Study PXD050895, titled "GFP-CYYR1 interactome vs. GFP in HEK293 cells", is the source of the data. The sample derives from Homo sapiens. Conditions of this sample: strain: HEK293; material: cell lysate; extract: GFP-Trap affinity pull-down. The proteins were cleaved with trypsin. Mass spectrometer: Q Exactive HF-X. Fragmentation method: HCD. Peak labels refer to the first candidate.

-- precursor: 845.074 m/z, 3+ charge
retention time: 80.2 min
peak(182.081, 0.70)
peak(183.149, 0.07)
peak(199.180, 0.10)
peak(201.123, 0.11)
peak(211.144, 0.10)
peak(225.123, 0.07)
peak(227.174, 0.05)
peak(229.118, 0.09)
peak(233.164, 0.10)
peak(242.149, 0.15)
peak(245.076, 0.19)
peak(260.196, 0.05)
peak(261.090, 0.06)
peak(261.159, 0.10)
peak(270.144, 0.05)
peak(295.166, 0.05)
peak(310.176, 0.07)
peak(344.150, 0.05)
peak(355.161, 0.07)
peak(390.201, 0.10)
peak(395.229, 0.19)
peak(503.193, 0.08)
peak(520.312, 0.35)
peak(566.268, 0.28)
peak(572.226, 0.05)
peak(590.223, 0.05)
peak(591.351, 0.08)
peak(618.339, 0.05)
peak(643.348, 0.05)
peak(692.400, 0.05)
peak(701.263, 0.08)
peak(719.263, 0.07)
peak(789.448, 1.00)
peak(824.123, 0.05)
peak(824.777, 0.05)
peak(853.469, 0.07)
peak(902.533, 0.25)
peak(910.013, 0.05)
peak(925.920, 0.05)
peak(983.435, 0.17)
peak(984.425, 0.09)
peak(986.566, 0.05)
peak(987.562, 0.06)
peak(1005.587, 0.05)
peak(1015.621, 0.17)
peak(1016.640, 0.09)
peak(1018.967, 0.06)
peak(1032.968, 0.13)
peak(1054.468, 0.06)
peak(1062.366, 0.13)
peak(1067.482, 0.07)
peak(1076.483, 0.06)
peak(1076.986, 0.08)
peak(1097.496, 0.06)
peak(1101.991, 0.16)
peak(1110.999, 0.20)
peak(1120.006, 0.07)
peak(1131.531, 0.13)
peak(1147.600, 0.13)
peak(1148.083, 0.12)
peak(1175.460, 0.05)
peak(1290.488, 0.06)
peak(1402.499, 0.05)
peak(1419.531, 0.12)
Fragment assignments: 310.176 = y2, 520.312 = y4, 591.351 = y5, 692.400 = y6, 789.448 = y7, 395.229 = y7^2+, 902.533 = y8, 1015.621 = y9, 261.090 = b2, 503.193 = b4, 590.223 = b5, 719.263 = b6, 1062.366 = b9, 1175.460 = b10, 1290.488 = b11, 1419.531 = b12, 701.263 = b6-H2O, 1402.499 = b12-NH3, 270.144 = int(PTA), 643.348 = int(PTAPLY)
Proposed sequence: MENQSENNDIDEVIIPTAPLYK
Estimated confidence: very high
Close rivals: -
Modified residues: none
Chemical formula: C109H173N27O40S
Calculated monoisotopic mass: 2532.2054 Da
Matched intensity: 39%
Backbone bonds with an ion: 15 of 21
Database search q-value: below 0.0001
Source protein: Tumor susceptibility gene 101 protein (TSG101, Q99816)
Organism: Homo sapiens
Observed mass: 2532.200 Da
Order not fixed by the main ion series: M1-E2, N3-Q4, N7-D9, P19-L20, Y21-K22